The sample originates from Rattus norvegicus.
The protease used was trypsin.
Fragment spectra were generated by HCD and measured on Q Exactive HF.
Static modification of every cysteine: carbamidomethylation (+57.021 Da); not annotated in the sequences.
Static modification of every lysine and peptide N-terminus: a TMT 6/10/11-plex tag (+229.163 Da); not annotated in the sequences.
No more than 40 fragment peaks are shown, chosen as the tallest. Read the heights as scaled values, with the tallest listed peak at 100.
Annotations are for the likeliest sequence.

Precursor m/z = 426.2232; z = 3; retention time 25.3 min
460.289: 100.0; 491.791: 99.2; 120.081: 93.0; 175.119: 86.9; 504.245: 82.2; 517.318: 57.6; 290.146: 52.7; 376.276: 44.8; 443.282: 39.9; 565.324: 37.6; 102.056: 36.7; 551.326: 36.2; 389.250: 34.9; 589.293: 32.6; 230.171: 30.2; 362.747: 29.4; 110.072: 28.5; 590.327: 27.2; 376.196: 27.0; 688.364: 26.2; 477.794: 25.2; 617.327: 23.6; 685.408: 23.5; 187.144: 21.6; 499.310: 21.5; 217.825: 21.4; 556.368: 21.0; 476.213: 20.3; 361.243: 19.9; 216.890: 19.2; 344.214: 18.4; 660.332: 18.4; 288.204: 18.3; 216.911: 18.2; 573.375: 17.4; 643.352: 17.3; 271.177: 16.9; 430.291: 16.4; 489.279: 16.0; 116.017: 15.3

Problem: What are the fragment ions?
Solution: 175.119 [y1], 290.146 [y2], 476.213 [y4], 589.293 [y5], 660.332 [y6], 344.214 [b1], 504.245 [b2], 617.327 [b3], 688.364 [b4], 230.171 [tag ion]

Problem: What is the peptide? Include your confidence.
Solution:
1) NCLALADDR, probability 99%
Another precursor seems to contribute: LSSPATLNSR, 3+, precursor 425.58. Ions: 376.196 [y3], 430.291 [b2], 489.279 [y4], 517.318 [b3], 590.327 [y5], 685.408 [b5]